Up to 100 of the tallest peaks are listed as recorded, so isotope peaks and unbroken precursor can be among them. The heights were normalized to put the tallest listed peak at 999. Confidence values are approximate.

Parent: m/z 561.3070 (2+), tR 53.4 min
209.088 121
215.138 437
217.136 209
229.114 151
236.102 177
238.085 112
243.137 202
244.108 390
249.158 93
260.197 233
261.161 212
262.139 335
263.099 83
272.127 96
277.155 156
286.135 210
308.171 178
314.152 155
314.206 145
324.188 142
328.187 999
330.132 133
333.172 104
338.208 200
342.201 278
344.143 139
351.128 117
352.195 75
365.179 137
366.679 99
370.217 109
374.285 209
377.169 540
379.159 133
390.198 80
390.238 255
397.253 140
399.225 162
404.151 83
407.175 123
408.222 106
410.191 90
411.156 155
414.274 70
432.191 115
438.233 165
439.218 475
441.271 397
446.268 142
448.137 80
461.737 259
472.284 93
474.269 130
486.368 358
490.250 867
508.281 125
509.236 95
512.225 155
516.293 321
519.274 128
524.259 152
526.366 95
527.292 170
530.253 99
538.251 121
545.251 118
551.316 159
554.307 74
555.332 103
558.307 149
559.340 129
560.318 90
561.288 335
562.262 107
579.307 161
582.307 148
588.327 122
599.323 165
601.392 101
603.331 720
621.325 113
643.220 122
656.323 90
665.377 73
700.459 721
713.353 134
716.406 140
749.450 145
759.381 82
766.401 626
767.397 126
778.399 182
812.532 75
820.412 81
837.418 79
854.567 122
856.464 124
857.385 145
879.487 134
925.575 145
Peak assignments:
262.139 y(2) +DK
377.169 y(3) +D
490.250 y(4) +I
603.331 y(5) +L
766.401 y(6) +Y
879.487 y(7) +L
243.137 b(2) +EL
519.274 b(4) +LY
338.208 b(3)-H2O
215.138 a(2)
342.201 internal LID
344.143 internal IDD
390.238 internal LLY
Peptide: ELLYLIDDK (99%)
Monoisotopic mass: 1120.6016 Da | Bonds covered: 6 of 8 | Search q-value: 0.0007

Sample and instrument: The origin of the sample is Arabidopsis thaliana. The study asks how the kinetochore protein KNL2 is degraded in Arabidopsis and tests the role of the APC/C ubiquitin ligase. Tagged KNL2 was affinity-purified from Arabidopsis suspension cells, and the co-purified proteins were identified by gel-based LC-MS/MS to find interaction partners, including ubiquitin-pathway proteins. Sample details: extract: IgG bead affinity purification, in-gel tryptic digest. The proteins were cleaved with trypsin. Mass spectrometer used: maXis.